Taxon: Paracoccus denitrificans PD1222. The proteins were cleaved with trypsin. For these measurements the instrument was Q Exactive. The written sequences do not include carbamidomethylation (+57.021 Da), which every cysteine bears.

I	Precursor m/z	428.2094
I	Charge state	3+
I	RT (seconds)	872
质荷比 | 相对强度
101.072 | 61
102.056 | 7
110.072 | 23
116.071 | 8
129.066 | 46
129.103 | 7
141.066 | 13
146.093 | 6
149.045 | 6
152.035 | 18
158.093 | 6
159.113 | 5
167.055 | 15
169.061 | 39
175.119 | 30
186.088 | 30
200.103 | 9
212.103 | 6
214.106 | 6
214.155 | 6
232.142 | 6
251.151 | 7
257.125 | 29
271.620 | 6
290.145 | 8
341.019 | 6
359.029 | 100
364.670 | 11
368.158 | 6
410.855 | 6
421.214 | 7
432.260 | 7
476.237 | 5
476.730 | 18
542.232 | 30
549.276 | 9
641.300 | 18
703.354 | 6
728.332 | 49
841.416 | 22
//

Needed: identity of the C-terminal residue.
The residue is arginine (R).

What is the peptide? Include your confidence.
GQGAQLSVDHDR 0.99

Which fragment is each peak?
- 101.072: immonium Q
- 110.072: immonium H
- 129.066: internal GA
- 158.093: a2
- 169.061: b2-NH3
- 175.119: y1
- 186.088: b2
- 200.103: internal AQ
- 214.106: y3²⁺
- 257.125: internal QGA
- 271.620: y4²⁺
- 290.145: y2
- 364.670: y6²⁺
- 421.214: y7²⁺
- 476.237: y8-H2O²⁺
- 476.730: y8-NH3²⁺
- 542.232: y4
- 549.276: y10²⁺
- 641.300: y5
- 728.332: y6
- 841.416: y7

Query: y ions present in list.
y1, y2, y3, y4, y5, y6, y7 and y10.

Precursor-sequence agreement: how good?
Expected m/z 428.2093; deviation +0.2 ppm.